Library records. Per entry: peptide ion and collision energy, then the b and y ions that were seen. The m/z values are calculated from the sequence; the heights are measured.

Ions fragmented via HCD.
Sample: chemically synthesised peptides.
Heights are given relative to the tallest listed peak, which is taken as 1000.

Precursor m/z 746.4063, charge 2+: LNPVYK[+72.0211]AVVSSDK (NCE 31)
  147.113,"1000" y1
  228.134,"610" b2
  262.140,"15" y2
  325.187,"292" b3
  349.172,"147" y3
  353.193,"38" y7++
  424.255,"119" b4
  436.204,"328" y4
  453.251,"29" y8++
  534.782,"47" y9++
  535.272,"453" y5
  632.843,"852" y11++
  634.341,"96" y6
  705.378,"563" y7
  787.435,"106" b6
  905.494,"250" y8
  1068.557,"718" y9
  1167.626,"281" y10
  1264.678,"353" y11

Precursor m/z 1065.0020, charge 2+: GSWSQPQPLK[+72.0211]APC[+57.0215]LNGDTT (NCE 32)
  120.066,"141" y1
  221.113,"445" y2
  331.140,"560" b3
  418.172,"523" b4
  507.205,"331" y5
  546.231,"792" b5
  620.289,"160" y6
  643.283,"360" b6
  675.346,"25" b12++
  771.342,"998" b7
  780.319,"134" y7
  868.925,"86" b15++
  899.936,"47" y16++
  954.949,"109" b17++
  981.479,"170" b9
  992.975,"336" y17++
  1148.525,"52" y10
  1181.595,"883" b10
  1252.632,"1000" b11
  1509.715,"37" b13
  1622.800,"506" b14

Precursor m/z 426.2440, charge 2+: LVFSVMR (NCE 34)
  175.119,"312" y1
  213.160,"141" b2
  306.159,"52" y2
  405.228,"57" y3
  492.260,"301" y4
  639.328,"1000" y5
  738.397,"150" y6

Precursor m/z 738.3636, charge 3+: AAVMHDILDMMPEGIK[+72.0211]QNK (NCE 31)
  131.081,"27" y2++
  143.081,"47" b2
  147.113,"216" y1
  242.150,"145" b3
  261.156,"137" y2
  351.711,"31" y5++
  373.190,"68" b4
  380.222,"39" y6++
  389.214,"136" y3
  483.739,"140" b9++
  493.269,"1000" y8++
  510.249,"74" b5
  558.790,"18" y9++
  589.330,"248" y4
  624.310,"10" y10++
  625.276,"311" b6
  663.306,"20" b12++
  702.414,"76" y5
  756.338,"25" b14++
  759.436,"369" y6
  851.444,"106" b8
  888.479,"161" y7
  966.471,"998" b9
  985.531,"948" y8
  1071.523,"30" y18++
  1097.512,"521" b10
  1116.572,"133" y9
  1228.552,"149" b11
  1247.612,"7" y10

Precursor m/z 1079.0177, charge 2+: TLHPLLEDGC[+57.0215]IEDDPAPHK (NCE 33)
  147.113,"62" y1
  284.172,"122" y2
  352.198,"1000" b3
  381.224,"754" y3
  452.262,"53" y4
  549.314,"827" y5
  562.335,"121" b5
  664.341,"144" y6
  675.419,"84" b6
  804.461,"51" b7
  903.422,"77" y16++
  908.411,"60" y8
  919.488,"77" b8
  971.952,"78" y17++
  1238.547,"131" y11
  1353.574,"116" y12
  1482.617,"95" y13
  1595.701,"103" y14
  1608.721,"120" b14
  1805.837,"346" y16

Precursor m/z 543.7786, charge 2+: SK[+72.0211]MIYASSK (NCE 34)
  147.113,"1000" y1
  234.145,"152" y2
  288.155,"720" b2
  321.177,"360" y3
  392.214,"266" y4
  419.196,"211" b3
  555.277,"293" y5
  668.361,"224" y6
  799.402,"294" y7

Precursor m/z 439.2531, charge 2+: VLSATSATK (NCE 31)
  147.113,"153" y1
  213.160,"268" b2
  248.160,"87" y2
  300.192,"19" b3
  319.198,"50" y3
  389.719,"17" y8++
  406.230,"69" y4
  472.277,"2" b5
  507.277,"100" y5
  578.314,"107" y6
  665.346,"1000" y7
  731.393,"1" b8
  778.430,"173" y8

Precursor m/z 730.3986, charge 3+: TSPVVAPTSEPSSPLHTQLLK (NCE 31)
  147.113,"427" y1
  187.144,"132" y3++
  189.087,"280" b2
  260.197,"93" y2
  286.140,"303" b3
  370.227,"50" y6++
  373.281,"17" y3
  385.208,"307" b4
  475.295,"274" y8++
  484.277,"163" b5
  501.340,"15" y4
  602.387,"103" y5
  610.854,"197" y11++
  652.366,"31" b7
  675.375,"87" y12++
  718.891,"192" y13++
  739.446,"111" y6
  769.415,"96" y14++
  817.941,"896" y15++
  840.446,"28" b9
  852.530,"22" y7
  853.460,"637" y16++
  902.994,"90" y17++
  949.583,"207" y8
  1001.054,"121" y19++
  1036.615,"78" y9
  1066.542,"7" b11
  1123.647,"128" y10
  1220.700,"1000" y11
  1349.742,"25" y12
  1436.774,"199" y13
  1537.822,"17" y14
  1634.875,"68" y15

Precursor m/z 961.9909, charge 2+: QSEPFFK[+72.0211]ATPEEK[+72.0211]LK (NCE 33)
  147.113,"129" y1
  216.098,"147" b2
  260.197,"119" y2
  345.140,"194" b3
  460.313,"195" y3
  589.356,"176" y4
  667.864,"31" y10++
  718.398,"35" y5
  789.924,"137" y12++
  815.451,"1000" y6
  916.499,"515" y7
  987.536,"759" y8
  1187.652,"432" y9
  1334.720,"350" y10
  1481.789,"91" y11
  1578.841,"296" y12

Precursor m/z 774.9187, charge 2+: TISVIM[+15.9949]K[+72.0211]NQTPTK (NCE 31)
  147.113,"415" y1
  215.139,"1000" b2
  248.160,"68" y2
  302.171,"727" b3
  345.213,"977" y3
  446.261,"335" y4
  488.263,"130" b8++
  514.324,"91" b5
  518.261,"373" y8++
  574.320,"159" y5
  574.803,"231" y9++
  661.359,"27" b6
  667.853,"37" y11++
  688.362,"552" y6
  861.475,"53" b7
  888.479,"636" y7
  1035.514,"434" y8
  1148.598,"546" y9
  1247.666,"122" y10
  1334.698,"286" y11

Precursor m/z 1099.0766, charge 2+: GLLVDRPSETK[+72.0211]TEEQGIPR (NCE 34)
  171.113,"125" b2
  175.119,"120" y1
  272.172,"408" y2
  284.197,"389" b3
  383.265,"44" b4
  385.256,"47" y3
  442.277,"95" y4
  498.292,"36" b5
  570.336,"306" y5
  654.393,"329" b6
  699.378,"256" y6
  772.384,"57" y13++
  828.421,"88" y7
  850.434,"1000" y14++
  906.952,"78" b16++
  907.948,"67" y15++
  929.469,"69" y8
  957.482,"28" y16++
  967.521,"167" b9
  1068.568,"112" b10
  1129.585,"89" y9
  1230.632,"227" y10
  1268.684,"78" b11
  1359.675,"39" y11
  1369.732,"64" b12
  1446.707,"30" y12
  1498.775,"156" b13
  1543.760,"658" y13
  1627.817,"156" b14
  1755.876,"37" b15
  1812.897,"53" b16
  1814.888,"41" y15
  1925.981,"103" b17

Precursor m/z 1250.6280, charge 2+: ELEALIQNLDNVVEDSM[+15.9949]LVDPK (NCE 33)
  147.113,"77" y1
  243.134,"266" b2
  244.166,"1000" y2
  359.193,"207" y3
  372.177,"257" b3
  443.214,"567" b4
  458.261,"89" y4
  556.298,"488" b5
  571.345,"96" y5
  669.382,"69" b6
  805.412,"132" y7
  911.483,"33" b8
  920.439,"57" y8
  1024.567,"33" b9
  1049.482,"153" y9
  1148.550,"164" y10
  1247.619,"78" y11
  1352.706,"32" b12
  1361.662,"65" y12
  1476.689,"101" y13
  1589.773,"68" y14
  1703.816,"69" y15
  1944.958,"32" y17

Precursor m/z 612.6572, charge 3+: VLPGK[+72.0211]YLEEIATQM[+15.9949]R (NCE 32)
  175.119,"220" y1
  213.160,"495" b2
  225.610,"13" y3++
  276.134,"93" y4++
  322.154,"136" y2
  367.234,"81" b4
  368.195,"51" y6++
  450.213,"263" y3
  486.774,"38" b8++
  551.261,"728" y4
  567.350,"203" b5
  607.837,"64" b10++
  622.298,"1000" y5
  635.311,"14" y10++
  730.413,"205" b6
  735.369,"276" y11++
  735.382,"276" y6
  812.406,"83" y13++
  831.426,"37" b14++
  843.497,"152" b7
  864.424,"177" y7
  972.540,"144" b8
  993.467,"160" y8
  1101.583,"274" b9
  1106.551,"71" y9
  1269.614,"45" y10
  1285.704,"4" b11